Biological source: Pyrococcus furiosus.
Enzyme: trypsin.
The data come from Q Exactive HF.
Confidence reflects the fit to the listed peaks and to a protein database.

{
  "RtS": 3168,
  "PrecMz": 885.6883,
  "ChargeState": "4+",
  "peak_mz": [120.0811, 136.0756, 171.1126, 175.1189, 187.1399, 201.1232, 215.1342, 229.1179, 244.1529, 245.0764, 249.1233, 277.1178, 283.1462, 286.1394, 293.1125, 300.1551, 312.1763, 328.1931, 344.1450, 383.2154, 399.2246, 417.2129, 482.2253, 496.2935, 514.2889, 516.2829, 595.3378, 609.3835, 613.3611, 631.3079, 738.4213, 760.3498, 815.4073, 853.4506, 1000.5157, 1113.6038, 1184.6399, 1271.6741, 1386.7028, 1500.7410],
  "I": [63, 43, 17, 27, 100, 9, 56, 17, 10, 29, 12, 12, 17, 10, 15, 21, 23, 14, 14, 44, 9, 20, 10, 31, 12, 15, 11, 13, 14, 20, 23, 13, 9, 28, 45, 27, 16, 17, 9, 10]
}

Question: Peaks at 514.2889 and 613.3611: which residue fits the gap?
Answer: The gap comes to 99.0722. The residue that fits is valine (V), residue mass 99.0684.

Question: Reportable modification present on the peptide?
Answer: No, none.

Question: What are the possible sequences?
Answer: TILGEVPTFAVDEVEFYENDSALFDEIIAHR
Chance of being right: 0.99

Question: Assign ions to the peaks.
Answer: 175.1189 y1, 312.1763 y2, 383.2154 y3, 496.2935 y4, 609.3835 y5, 738.4213 y6, 853.4506 y7, 1000.5157 y8, 1113.6038 y9, 1184.6399 y10, 1271.6741 y11, 1386.7028 y12, 1500.7410 y13, 514.2889 b5, 613.3611 b6, 595.3378 b6-H2O, 171.1126 int. LG, 201.1232 int. EV-CO, 229.1179 int. EV, 245.0764 int. DE, 249.1233 int. TF, 277.1178 int. EF, 286.1394 int. GEV, 293.1125 int. YE, 300.1551 int. LGE, 344.1450 int. VDE, 399.2246 int. LGEV, 417.2129 int. PTFA, 516.2829 int. PTFAV, 631.3079 int. PTFAVD, 120.0811 Imm-F, 136.0756 Imm-Y

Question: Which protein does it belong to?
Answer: DNA-directed RNA polymerase subunit Rpo3 (rpo3, Q8U0E4), residues 34 to 64.

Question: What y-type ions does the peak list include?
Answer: y1, y2, y3, y4, y5, y6, y7, y8, y9, y10, y11, y12 and y13.

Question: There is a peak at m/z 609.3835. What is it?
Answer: That's y5 at m/z 609.3835, in other words the last 5 residues (IIAHR), charge 1+.